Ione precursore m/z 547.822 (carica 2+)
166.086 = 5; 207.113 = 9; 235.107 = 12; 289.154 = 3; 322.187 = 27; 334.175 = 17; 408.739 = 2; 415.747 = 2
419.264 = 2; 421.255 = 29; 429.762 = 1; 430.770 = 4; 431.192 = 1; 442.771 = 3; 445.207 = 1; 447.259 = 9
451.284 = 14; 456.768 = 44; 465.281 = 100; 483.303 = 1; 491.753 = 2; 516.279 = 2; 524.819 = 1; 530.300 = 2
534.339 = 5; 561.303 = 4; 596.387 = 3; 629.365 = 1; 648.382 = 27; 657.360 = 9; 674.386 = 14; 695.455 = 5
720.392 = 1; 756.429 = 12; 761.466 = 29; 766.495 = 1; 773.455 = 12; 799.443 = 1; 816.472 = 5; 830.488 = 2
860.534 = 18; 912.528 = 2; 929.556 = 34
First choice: AYVLNIVRF
Certainty: 0.99
Monoisotopic mass: 1093.6284 Da
Share of listed intensity explained: 89%
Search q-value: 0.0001
Taxon: Homo sapiens
Order not fixed by the main ion series: A1-Y2
Fragment matches:
- y1, 166.086
- a2, 207.113
- b2, 235.107
- y2, 322.187
- b3, 334.175
- a4, 419.264
- y3, 421.255
- y7++, 430.770
- b4, 447.259
- b8-NH3++, 456.768
- b8++, 465.281
- int NIVR, 483.303
- y4, 534.339
- b5, 561.303
- y5, 648.382
- b6-NH3, 657.360
- b6, 674.386
- b7-NH3, 756.429
- y6, 761.466
- b7, 773.455
- y7, 860.534
- b8-NH3, 912.528
- b8, 929.556

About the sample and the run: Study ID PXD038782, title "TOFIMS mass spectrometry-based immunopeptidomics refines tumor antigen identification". Organism of origin: Homo sapiens. Sample conditions: extract: HLA ligand immunoaffinity purification; method: Orbitrap Fusion Lumos DDA. The peptides were not produced by a protease digestion step. Fragmentation: CID.